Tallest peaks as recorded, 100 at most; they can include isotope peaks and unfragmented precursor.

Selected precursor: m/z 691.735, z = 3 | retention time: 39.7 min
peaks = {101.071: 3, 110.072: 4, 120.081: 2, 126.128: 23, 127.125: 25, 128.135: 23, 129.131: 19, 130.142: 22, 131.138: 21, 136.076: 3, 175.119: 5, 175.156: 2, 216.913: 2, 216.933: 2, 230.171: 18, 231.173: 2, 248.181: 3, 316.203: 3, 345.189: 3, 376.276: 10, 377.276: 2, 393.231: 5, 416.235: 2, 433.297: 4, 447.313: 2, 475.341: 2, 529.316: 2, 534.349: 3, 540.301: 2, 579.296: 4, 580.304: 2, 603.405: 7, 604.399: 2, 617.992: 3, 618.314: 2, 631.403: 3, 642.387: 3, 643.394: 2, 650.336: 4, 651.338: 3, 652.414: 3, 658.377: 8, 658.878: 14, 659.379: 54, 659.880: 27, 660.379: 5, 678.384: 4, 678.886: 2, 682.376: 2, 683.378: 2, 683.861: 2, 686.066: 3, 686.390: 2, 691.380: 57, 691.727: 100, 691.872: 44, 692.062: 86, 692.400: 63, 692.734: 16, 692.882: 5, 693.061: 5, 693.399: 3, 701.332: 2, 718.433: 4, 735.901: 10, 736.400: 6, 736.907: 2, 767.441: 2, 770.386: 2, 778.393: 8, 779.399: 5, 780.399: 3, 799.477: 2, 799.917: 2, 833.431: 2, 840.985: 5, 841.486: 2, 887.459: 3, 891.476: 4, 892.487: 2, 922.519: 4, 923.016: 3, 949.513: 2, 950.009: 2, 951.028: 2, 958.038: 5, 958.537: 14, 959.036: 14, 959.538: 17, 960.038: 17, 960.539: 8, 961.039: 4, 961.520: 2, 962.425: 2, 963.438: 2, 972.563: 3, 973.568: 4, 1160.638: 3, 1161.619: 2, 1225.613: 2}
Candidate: (tmt)-YFTELK(tmt)DDQVK(tmt) [0.99]
PTMs: a TMT 6/10/11-plex tag on the N-terminus, a TMT 6/10/11-plex tag on K6 and a TMT 6/10/11-plex tag on K11
Bonds covered: 7 of 10
Protein match: Hexokinase-1 (Hk1, P05708)
Peptide ends: one end was not made by the enzyme
Stretches of unproven order: T3-E4, L5-D7
Matched peaks: imm(Q) 101.07 | imm(F) 120.08 | reporter 126.13 | reporter 127.13 | reporter 128.14 | reporter 129.13 | reporter 130.14 | reporter 131.14 | imm(Y) 136.08 | cleaved tag 230.17 | cleaved tag M+1 231.17 | y1 376.28 | y1 M+1 377.28 | b1 393.23 | y2 475.34 | b2 540.30 | y3 603.41 | y7 2+ 652.41 | b7 2+ 678.38 | b7 2+ M+1 678.89 | precursor-NH3 3+ 686.07 | y4 718.43 | b8 2+ 735.90 | b8 2+ M+1 736.40 | b8 2+ M+2 736.91 | y9 2+ 767.44 | b4 770.39 | b9 2+ 799.92 | y10 2+ 840.99 | y10 2+ M+1 841.49

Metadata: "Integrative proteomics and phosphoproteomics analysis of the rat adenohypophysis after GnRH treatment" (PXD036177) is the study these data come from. The analysed material came from Rattus norvegicus. Proteins were proteolysed with trypsin. Instrument and fragmentation method: Q Exactive HF, HCD.